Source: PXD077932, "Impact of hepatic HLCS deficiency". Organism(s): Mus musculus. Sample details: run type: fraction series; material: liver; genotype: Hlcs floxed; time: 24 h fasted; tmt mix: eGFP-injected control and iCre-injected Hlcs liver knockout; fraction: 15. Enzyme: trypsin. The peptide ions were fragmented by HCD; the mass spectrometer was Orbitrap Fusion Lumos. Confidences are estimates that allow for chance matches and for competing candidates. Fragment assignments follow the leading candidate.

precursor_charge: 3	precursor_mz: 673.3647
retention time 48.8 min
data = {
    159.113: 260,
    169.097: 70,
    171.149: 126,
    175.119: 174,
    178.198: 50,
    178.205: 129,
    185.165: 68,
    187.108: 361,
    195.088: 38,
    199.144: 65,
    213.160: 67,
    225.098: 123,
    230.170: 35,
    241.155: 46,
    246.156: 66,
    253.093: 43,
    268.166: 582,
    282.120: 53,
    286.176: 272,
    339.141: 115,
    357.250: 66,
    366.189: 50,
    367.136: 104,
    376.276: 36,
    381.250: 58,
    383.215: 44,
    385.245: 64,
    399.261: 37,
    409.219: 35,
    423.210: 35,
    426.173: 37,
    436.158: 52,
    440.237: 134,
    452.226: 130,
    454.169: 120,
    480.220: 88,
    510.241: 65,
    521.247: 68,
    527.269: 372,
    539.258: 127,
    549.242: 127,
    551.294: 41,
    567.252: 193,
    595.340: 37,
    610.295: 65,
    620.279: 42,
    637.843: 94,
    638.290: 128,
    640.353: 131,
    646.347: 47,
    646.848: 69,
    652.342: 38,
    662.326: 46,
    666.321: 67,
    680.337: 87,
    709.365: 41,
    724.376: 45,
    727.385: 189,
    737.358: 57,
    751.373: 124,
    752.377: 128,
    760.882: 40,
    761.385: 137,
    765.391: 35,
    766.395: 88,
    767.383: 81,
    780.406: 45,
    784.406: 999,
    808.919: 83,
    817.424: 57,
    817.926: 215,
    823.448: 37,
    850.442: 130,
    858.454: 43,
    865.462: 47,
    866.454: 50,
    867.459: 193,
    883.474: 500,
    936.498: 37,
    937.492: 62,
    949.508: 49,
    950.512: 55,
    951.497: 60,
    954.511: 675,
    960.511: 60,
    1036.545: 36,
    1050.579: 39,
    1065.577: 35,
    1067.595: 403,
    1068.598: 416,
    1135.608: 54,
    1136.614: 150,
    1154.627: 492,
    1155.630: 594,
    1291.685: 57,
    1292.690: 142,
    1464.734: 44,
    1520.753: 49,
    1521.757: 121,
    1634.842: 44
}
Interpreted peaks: a2 = 159.11, b2-H2O = 169.10, internal VV-CO = 171.15, y1 = 175.12, internal VL-CO = 185.17, b2 = 187.11, internal GH = 195.09, internal VV = 199.14, internal VL = 213.16, internal HS = 225.10, y2 = 246.16, internal DH = 253.09, b3-H2O = 268.17, internal SGH = 282.12, b3 = 286.18, a4 = 357.25, y3-NH3 = 366.19, internal GGDH = 367.14, y3 = 383.22, b4 = 385.25, internal SVVL = 399.26, internal HSLA = 409.22, y4-NH3 = 423.21, y4 = 440.24, y5-NH3 = 510.24, y5 = 527.27, y6 = 640.35, y16²⁺ = 760.88, y8-H2O = 766.40, y8-NH3 = 767.38, y8 = 784.41, y17²⁺ = 817.42, y9-H2O = 865.46, y9-NH3 = 866.45, y9 = 883.47, y10-H2O = 936.50, y10-NH3 = 937.49, b10 = 951.50, y10 = 954.51, y11 = 1067.60, y11 isotope = 1068.60, b12 = 1135.61, y12-H2O = 1136.61, y12 = 1154.63, y12 isotope = 1155.63, y16 = 1520.75
Top candidate: VSVVLGGDHSLAVGSISGHAR, probability 0.99
Mods: none | Chemical formula: C86H144N28O28 | Precursor mass error: +0.9 ppm | Explained intensity: 66% | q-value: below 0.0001 | Source protein: Arginase-1 (Arg1, Q61176) | Residues: 93-113 | Organism: Mus musculus